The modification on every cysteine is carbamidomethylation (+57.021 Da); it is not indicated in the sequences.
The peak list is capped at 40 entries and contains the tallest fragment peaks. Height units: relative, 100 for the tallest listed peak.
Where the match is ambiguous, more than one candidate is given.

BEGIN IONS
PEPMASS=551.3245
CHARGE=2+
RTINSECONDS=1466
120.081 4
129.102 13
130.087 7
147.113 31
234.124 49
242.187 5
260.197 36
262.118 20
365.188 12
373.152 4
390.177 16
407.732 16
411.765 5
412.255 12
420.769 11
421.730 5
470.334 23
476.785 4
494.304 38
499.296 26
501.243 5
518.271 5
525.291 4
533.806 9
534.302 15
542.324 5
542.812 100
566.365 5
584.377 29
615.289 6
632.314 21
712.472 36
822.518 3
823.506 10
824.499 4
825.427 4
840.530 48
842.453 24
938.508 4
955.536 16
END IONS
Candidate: NFQKNPILK, 99%
Calculated monoisotopic mass: 1100.6342 Da
Precursor mass error: +0.2 ppm
Backbone bonds with an ion: 8 of 8
Measured neutral mass: 1100.634 Da
Marked peaks: 120.08 -> immonium F, 129.10 -> y1-H2O, 130.09 -> y1-NH3, 147.11 -> y1, 234.12 -> a2, 242.19 -> y2-H2O, 260.20 -> y2, 262.12 -> b2, 365.19 -> b6++, 373.15 -> b3-NH3, 390.18 -> b3, 412.26 -> y7-NH3++, 420.77 -> y7++, 421.73 -> b7++, 470.33 -> y4, 494.30 -> y8++, 501.24 -> b4-NH3, 518.27 -> b4, 542.32 -> parent-H2O++, 542.81 -> parent-NH3++, 584.38 -> y5, 615.29 -> b5-NH3, 632.31 -> b5, 712.47 -> y6, 823.51 -> y7-NH3, 825.43 -> b7-NH3, 840.53 -> y7, 842.45 -> b7, 938.51 -> b8-NH3, 955.54 -> b8

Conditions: Sample conditions: run type: standard. Ion dissociation was performed by HCD. Sample: chemically synthesised peptides.